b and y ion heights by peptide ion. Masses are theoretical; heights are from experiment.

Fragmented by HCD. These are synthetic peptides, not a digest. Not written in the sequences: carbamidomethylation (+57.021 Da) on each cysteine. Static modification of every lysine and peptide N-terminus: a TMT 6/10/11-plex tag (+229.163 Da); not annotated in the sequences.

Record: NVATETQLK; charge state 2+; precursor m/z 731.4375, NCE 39
344.213   1000 b1
376.276   630 y1
443.282   540 b2
489.360   280 y2
514.319   360 b3
615.366   160 b4
617.418   130 y3
718.466   190 y4
744.409   200 b5
845.457   110 b6
847.509   80 y5
948.556   120 y6
973.515   110 b7
1019.593   130 y7
1086.599   60 b8
1118.662   60 y8

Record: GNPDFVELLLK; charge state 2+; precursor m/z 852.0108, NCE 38
287.192   320 b1
376.276   970 y1
401.235   980 b2
489.360   570 y2
498.287   120 b3
602.444   380 y3
613.314   1000 b4
715.528   330 y4
760.383   390 b5
844.570   330 y5
859.451   300 b6
943.639   140 y6
988.494   560 b7
1090.707   270 y7
1101.578   380 b8
1205.734   20 y8
1214.662   280 b9
1302.787   230 y9
1327.746   110 b10
1416.830   20 y10

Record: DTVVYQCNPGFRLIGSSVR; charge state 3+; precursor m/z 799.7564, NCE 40
175.119   820 y1
274.187   50 y2
345.197   380 b1
361.219   20 y3
444.275   10 y8++
446.245   370 b2
448.251   40 y4
505.273   210 y5
545.313   690 b3
546.320   170 y10++
594.846   180 y11++
618.357   160 y6
644.382   1000 b4
651.867   30 y12++
731.441   200 y7
731.883   40 y13++
795.912   50 y14++
807.445   330 b5
833.914   60 b12++
877.444   140 y15++
890.456   50 b13++
926.978   80 y16++
935.504   200 b6
976.512   80 y17++
1019.025   40 b16++
1027.036   250 y18++
1062.541   50 b17++
1095.534   60 b7
1112.075   80 b18++
1188.685   40 y11
1209.577   110 b8

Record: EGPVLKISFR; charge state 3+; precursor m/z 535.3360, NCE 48
175.119   780 y1
322.187   110 y2
359.213   450 b1
409.219   180 y3
416.234   1000 b2
440.284   40 y5++
513.287   130 b3
522.303   150 y4
541.852   210 b6++
594.887   30 y8++
598.394   50 b7++
612.355   640 b4
623.398   70 y9++
725.440   270 b5
879.561   60 y5
992.645   50 y6

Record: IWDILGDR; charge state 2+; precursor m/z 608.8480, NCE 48
175.119   950 y1
290.146   60 y2
343.254   350 b1
347.167   100 y3
460.251   100 y4
529.334   80 b2
573.336   540 y5
644.361   1000 b3
688.362   70 y6
757.445   110 b4
874.442   80 y7

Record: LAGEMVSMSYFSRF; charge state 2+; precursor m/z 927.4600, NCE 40
322.187   70 y2
343.254   1000 b1
409.219   90 y3
414.291   280 b2
471.313   180 b3
556.288   100 y4
600.355   680 b4
719.351   40 y5
731.396   640 b5
806.383   60 y6
830.464   340 b6
917.496   310 b7
937.424   30 y7
1024.456   80 y8
1048.537   70 b8
1123.524   70 y9
1135.569   130 b9
1254.565   120 y10
1440.629   80 y12
1511.666   110 y13

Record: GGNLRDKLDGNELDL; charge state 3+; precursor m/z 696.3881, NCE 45
132.102   460 y1
247.129   340 y2
287.192   180 b1
344.213   210 b2
364.224   110 b5++
421.738   300 b6++
458.256   1000 b3
571.340   350 b4
600.367   150 b7++
714.422   160 b9++
727.441   90 b5
799.954   70 b11++
842.468   330 b6
1199.726   30 b7